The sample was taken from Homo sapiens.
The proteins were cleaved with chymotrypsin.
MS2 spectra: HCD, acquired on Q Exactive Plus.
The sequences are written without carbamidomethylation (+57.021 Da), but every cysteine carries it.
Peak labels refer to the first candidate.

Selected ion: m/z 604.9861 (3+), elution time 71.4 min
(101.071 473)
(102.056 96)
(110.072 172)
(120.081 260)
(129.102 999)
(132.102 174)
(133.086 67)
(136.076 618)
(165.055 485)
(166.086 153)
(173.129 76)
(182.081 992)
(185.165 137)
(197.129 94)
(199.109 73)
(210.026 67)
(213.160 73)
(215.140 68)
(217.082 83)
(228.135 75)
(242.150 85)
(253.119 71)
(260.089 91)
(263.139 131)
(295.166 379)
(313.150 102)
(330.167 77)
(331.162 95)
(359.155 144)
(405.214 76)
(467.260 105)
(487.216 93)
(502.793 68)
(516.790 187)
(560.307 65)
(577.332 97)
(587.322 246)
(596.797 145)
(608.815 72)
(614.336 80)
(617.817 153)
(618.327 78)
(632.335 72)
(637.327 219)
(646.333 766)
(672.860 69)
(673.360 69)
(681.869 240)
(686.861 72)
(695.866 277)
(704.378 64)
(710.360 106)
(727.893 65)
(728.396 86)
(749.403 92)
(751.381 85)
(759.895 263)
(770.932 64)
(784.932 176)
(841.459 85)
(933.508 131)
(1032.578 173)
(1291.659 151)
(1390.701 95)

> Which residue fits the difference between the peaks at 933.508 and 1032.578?
gap=99.070; residue=valine (V); residue mass=99.068

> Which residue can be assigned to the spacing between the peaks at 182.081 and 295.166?
Observed 113.085, residue mass 113.084, matched to leucine or isoleucine (L/I).

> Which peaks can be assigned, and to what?
101.071 (imm. Q), 102.056 (imm. E), 136.076 (imm. Y), 182.081 (y1), 185.165 (int LV-CO), 199.109 (b2-NH3), 213.160 (int LV), 217.082 (int SE), 228.135 (int VQ), 242.150 (int QI), 260.089 (int SN(deam)G), 295.166 (y2), 330.167 (int SEL), 359.155 (int VSN(deam)G), 405.214 (y3-H2O), 467.260 (b8²⁺), 516.790 (b9²⁺), 560.307 (b10²⁺), 587.322 (b5-NH3), 608.815 (b11-H2O²⁺), 617.817 (b11²⁺), 637.327 (b12-H2O²⁺), 646.333 (b12²⁺), 686.861 (b13-H2O²⁺), 695.866 (b13²⁺), 751.381 (b14-NH3²⁺), 759.895 (b14²⁺), 933.508 (b8), 1032.578 (b9), 1291.659 (b12)

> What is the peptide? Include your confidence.
1) KSKIM(ox)SELVSN(deam)GVQIY 0.98